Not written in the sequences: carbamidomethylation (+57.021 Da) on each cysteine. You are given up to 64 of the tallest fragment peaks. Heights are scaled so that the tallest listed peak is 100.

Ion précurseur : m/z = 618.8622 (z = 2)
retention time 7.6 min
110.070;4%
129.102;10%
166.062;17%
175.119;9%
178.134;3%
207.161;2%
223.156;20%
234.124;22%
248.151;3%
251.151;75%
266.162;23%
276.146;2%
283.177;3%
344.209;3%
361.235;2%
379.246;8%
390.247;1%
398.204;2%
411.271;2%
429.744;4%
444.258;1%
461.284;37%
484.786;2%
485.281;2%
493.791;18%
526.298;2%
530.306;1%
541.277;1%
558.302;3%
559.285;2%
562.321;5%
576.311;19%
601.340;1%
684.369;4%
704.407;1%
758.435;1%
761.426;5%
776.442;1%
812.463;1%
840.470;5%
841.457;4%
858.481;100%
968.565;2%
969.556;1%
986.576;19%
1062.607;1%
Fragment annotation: y1 +R 175.119, y3 +SK 390.247, y4 +A 461.284, y5 +D 576.311, y6 +K 704.407, y7 +G 761.426, y8 +P 858.481, y8++ 429.744, y9 +K 986.576, y9++ 493.791, y10++ +H 562.321, b2 +LH 251.151, b3 +K 379.246, b7 776.442, b10 +ASK 1062.607, y4-NH3 444.258, y5-H2O 558.302, y5-NH3 559.285, y8-H2O 840.470, y8-NH3 841.457, y9-H2O 968.565, y9-NH3 969.556, y9-H2O++ 484.786, y9-NH3++ 485.281, b3-H2O 361.235, b7-H2O 758.435, a2 223.156, int. HK 266.162, int. KPG 283.177, int. PGKD 398.204, int. KPGK 411.271, imm(H) 110.070
Peptide: LHKPGKDASKR [firm, 99%]
Molecular formula: C53H93N19O15; Theoretical neutral mass: 1235.7099 Da; Precursor mass error: -0.0 ppm; Bonds covered: 9 of 10; Protein: Myelin protein P0 (MPZ, P25189); Residues: 202-212; Protein's organism: Homo sapiens; Neutral mass: 1235.710 Da

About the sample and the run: Sample source (organism): Homo sapiens. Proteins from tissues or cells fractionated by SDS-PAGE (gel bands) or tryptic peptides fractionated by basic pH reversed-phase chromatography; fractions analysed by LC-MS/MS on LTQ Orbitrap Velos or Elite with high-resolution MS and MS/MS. The sample: clinical group: histologically normal; time: adult; material: spinal cord; extract: SDS-PAGE gel protein fractionation; method: gel fractionation, LTQ Orbitrap Elite; fraction: 17. The sample was digested using trypsin. Method used for fragmentation: HCD.